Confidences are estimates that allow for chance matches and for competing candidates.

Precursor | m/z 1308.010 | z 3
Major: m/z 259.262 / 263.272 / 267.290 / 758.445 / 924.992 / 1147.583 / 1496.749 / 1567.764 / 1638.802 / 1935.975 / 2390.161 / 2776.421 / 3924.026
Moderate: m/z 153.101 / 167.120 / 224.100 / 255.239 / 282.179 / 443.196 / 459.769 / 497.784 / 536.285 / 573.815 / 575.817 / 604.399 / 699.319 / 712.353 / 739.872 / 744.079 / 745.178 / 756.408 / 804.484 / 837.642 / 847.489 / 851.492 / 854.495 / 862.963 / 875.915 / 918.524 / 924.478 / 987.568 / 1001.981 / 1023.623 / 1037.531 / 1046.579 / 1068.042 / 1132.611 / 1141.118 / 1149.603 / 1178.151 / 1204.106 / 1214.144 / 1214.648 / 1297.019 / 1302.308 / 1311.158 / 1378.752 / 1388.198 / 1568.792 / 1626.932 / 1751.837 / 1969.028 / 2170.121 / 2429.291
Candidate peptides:
1) [TMTpro]-VSLGDAAQTPSALQGSQASPLAAPDASDSAATTEK[TMTpro] (fairly high, 90%)
Modifications: a TMTpro tag on the N-terminus and a TMTpro tag on K35; Monoisotopic mass: 3921.0100 Da; Backbone bonds with an ion: 12 of 34; Measured neutral mass: 3921.008 Da; Residues whose order the peaks leave open: V1-L3, G4-A6, P10-L13, Q14-S16, Q17-A18, P20-L21, P24-K35
Fragment ions: 282.179 internal PLA, 604.399 b3, 739.872 y12-H2O(2+), 758.445 b5-H2O, 847.489 b6, 918.524 b7, 924.992 y16(2+), 1046.579 b8, 1068.042 y19(2+), 1204.106 y22(2+), 1388.198 y26(2+), 1496.749 y12, 1567.764 y13, 1638.802 y14, 1935.975 y17, 1969.028 b18-H2O, 2390.161 y22-NH3

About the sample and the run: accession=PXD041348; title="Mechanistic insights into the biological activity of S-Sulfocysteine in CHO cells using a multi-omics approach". Source species: Cricetulus griseus. Sample conditions: run type: fraction series; strain: CHO-K1 GS; material: cells; extract: tryptic peptides, high pH reversed-phase fraction; fraction: fraction 2. The digestion used trypsin. Tandem mass spectra were obtained on timsTOF Pro.